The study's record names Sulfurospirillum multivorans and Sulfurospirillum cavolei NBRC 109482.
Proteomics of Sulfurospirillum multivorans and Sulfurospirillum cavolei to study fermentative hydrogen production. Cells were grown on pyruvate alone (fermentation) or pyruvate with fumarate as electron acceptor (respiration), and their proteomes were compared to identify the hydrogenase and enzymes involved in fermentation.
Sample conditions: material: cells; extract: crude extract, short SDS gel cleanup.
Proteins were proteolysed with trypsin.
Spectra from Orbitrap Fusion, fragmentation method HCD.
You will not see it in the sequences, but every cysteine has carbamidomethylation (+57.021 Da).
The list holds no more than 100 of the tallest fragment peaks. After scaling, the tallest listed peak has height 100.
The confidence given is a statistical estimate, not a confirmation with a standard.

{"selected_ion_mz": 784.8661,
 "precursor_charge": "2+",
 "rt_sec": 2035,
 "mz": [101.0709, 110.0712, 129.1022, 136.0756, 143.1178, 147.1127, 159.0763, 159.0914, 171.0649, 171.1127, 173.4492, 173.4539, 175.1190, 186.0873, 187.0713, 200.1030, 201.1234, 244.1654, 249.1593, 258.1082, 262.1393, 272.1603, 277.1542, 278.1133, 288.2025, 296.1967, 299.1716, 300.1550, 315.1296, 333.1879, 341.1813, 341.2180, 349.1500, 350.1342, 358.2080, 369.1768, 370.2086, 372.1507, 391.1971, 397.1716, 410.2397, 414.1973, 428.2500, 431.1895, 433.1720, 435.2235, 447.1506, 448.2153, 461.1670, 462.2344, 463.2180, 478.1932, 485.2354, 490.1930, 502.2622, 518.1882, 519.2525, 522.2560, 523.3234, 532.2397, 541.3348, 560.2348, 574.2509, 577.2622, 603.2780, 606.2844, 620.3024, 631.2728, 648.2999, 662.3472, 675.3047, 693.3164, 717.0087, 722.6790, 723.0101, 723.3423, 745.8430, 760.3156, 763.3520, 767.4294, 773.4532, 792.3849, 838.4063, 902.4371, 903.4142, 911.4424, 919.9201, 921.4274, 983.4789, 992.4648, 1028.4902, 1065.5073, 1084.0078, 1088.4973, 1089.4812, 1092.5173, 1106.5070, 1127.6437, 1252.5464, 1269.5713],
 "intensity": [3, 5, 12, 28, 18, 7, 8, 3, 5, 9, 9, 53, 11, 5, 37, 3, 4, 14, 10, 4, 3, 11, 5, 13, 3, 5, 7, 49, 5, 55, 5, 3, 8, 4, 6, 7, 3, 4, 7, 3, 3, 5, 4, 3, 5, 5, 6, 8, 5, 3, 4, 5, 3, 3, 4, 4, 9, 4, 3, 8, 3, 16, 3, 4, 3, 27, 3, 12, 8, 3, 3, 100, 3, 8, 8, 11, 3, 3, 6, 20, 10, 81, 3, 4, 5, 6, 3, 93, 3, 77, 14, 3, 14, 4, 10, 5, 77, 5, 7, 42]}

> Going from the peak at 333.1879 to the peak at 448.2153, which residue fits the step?
Gap 115.0274: aspartate (D), residue mass 115.0269.

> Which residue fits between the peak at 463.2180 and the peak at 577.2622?
A difference of 114.0442 is observed; it matches asparagine (N), residue mass 114.0429.

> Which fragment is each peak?
175.1190 y1 +R | 333.1879 y3 +GT | 448.2153 y4 +D | 519.2525 y5 +A | 606.2844 y6 +S | 693.3164 y7 +S | 792.3849 y8 +V | 921.4274 y9 +E | 992.4648 y10 +A | 1106.5070 y11 +N | 1269.5713 y12 +Y | 187.0713 b2 +GE | 300.1550 b3 +I | 463.2180 b4 +Y | 577.2622 b5 +N | 648.2999 b6 +A | 431.1895 y4-NH3 | 675.3047 y7-H2O | 903.4142 y9-H2O | 1088.4973 y11-H2O | 1089.4812 y11-NH3 | 1252.5464 y12-NH3 | 560.2348 b5-NH3 | 631.2728 b6-NH3 | 760.3156 b7-NH3 | 159.0763 a2 | 272.1603 a3 | 435.2235 a4 | 620.3024 a6 | 186.0873 internal NA | 249.1593 internal IY-CO | 277.1542 internal IY | 278.1133 internal YN | 315.1296 internal NAE | 349.1500 internal YNA | 391.1971 internal IYN | 414.1973 internal NAEV | 462.2344 internal IYNA | 478.1932 internal YNAE | 136.0756 immonium Y

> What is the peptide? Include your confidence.
GEIYNAEVSSADGTR
Confidence: 99%

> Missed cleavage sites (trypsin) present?
None were missed.

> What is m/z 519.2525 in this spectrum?
The identity of the m/z 519.2525 peak is y5: the last 5 residues (ADGTR), charge 1+.